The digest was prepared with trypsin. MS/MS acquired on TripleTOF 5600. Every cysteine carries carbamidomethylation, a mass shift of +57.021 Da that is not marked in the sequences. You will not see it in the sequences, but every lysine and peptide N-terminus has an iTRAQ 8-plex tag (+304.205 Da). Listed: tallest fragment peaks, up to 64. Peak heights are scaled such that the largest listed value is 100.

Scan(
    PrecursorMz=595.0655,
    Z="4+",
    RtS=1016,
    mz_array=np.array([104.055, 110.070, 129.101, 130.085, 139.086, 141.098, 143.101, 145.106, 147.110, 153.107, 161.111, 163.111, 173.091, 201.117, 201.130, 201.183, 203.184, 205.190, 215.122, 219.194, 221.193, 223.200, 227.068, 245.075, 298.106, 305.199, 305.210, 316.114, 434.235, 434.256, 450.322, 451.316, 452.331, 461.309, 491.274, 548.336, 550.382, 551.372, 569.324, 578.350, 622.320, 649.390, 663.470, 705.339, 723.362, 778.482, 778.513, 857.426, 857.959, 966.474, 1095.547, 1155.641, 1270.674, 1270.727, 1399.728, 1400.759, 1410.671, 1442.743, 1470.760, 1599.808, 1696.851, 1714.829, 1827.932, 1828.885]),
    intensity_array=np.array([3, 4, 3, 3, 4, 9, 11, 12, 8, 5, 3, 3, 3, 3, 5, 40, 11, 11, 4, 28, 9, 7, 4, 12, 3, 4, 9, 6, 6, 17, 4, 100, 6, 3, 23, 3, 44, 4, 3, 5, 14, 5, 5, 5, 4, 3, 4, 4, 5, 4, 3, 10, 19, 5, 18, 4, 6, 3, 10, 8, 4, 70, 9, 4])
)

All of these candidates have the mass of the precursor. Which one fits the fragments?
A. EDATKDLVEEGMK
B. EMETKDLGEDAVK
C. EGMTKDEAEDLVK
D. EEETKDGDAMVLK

Answer: C (EGMTKDEAEDLVK).

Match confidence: 99%
Fragment matches: {"y1": 451.316, "b10": 1714.829, "y2": 550.382, "b2": 491.274, "b6": 1270.674, "b7": 1399.728, "b1": 434.256, "b3": 622.320, "DE internal": 245.075, "b8": 1470.760, "cleaved tag": 305.210, "b11": 1827.932, "b9": 1599.808, "DEA internal": 316.114, "y3": 663.470, "b10-H2O": 1696.851, "b4": 723.362, "KD internal": 548.336, "b5-H2O 2+": 569.324, "M immonium": 104.055}